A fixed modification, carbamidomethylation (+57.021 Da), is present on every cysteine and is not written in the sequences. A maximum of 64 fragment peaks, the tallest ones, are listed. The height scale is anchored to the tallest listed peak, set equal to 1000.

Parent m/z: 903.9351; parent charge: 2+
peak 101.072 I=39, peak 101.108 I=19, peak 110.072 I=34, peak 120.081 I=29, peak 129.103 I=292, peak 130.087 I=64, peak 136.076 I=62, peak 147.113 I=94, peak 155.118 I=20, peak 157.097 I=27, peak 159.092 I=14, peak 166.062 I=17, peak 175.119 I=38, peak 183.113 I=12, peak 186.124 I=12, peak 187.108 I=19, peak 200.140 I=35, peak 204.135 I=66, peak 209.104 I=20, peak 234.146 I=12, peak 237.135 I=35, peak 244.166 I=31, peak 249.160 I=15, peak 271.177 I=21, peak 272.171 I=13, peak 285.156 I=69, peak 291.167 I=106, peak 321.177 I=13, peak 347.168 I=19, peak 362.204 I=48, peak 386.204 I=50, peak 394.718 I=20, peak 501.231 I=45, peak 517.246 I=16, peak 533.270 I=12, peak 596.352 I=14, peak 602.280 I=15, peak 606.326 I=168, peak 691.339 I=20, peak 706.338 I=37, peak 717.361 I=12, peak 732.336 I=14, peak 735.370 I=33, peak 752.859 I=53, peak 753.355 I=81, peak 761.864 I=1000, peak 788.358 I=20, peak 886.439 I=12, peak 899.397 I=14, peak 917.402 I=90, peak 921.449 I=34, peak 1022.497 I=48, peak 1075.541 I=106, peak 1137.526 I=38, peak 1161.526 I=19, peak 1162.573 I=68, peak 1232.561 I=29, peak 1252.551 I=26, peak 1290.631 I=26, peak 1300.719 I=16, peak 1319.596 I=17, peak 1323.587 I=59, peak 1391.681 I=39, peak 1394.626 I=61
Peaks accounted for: y1 +R at 175.119, y3 +GD at 347.168, y5 +SV at 533.270, y7 +SA at 691.339, y11 at 1075.541, y12 +S at 1162.573, y13 +Q at 1290.631, y14 +T at 1391.681, y15++ +M at 761.864, b1 +[Carbamyl]-I at 157.097, b2 +Q at 285.156, b4 +MT at 517.246, b6 +QS at 732.336, y15-H2O++ at 752.859, y15-NH3++ at 753.355, b8-NH3 at 899.397, a1 at 129.103, int. SV at 187.108, imm(Q) at 101.072
Best candidate: [Carbamyl]-IQMTQSPSSLSASVGDR
Confidence: high
Elemental formula: C72H123N23O29S
Calculated mass: 1805.8578 Da
Explained intensity: 54%
Bonds covered: 10 of 16

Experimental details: Origin (species): Homo sapiens. Fragmentation | HCD.